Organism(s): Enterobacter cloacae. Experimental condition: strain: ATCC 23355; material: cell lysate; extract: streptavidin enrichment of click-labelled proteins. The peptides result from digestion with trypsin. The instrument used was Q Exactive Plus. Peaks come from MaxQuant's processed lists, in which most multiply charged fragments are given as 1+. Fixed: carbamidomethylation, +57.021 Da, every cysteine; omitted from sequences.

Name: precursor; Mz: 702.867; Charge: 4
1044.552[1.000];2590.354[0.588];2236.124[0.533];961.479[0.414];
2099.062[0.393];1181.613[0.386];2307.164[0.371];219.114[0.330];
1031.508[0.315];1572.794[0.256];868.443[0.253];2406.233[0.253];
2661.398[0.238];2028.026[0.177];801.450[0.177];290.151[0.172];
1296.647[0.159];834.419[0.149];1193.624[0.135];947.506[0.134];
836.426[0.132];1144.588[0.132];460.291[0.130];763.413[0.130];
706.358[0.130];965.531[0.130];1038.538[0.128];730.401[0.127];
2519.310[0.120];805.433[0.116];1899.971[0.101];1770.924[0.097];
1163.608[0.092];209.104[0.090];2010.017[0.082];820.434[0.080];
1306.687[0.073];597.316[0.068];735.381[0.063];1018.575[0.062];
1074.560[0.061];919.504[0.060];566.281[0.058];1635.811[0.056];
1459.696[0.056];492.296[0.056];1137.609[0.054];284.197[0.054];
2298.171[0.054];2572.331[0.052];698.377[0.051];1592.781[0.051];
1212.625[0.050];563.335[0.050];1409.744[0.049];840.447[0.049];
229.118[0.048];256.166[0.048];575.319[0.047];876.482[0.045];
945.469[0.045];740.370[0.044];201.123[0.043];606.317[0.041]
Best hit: FAALVAHAQEVVLYDHPLQMDLTAR
Confidence: very high
Lower-ranked matches: -
Chemical formula: C127H198N34O36S
Calculated mass: 2807.4429 Da
Explained intensity: 70%
Cleavages seen: 21 of 24
Taxon: Enterobacter cloacae
Observed mass: 2807.439 Da
Order taken from the database: L22-R25
Interpreted peaks: {"201.123": "internal EV-CO", "209.104": "internal AH", "219.114": "b2+", "229.118": "internal EV", "256.166": "internal AAL", "284.197": "internal ALV", "290.151": "b3+", "460.291": "y4+", "575.319": "y5+", "698.377": "precursor-H2O++++", "706.358": "y6+", "805.433": "b15-H2O++", "834.419": "y7+", "836.426": "y14++", "840.447": "y22+++", "947.506": "y8+", "1038.538": "b10+", "1044.552": "y9+", "1137.609": "b11+", "1163.608": "y10-H2O+", "1181.613": "y10+", "1296.647": "y11+", "1459.696": "y12+", "1572.794": "y13+", "1770.924": "y15+", "1899.971": "y16+", "2010.017": "y17-H2O+", "2028.026": "y17+", "2099.062": "y18+", "2236.124": "y19+", "2307.164": "y20+", "2406.233": "y21+", "2519.310": "y22+", "2572.331": "y23-H2O+", "2590.354": "y23+", "2661.398": "y24+"}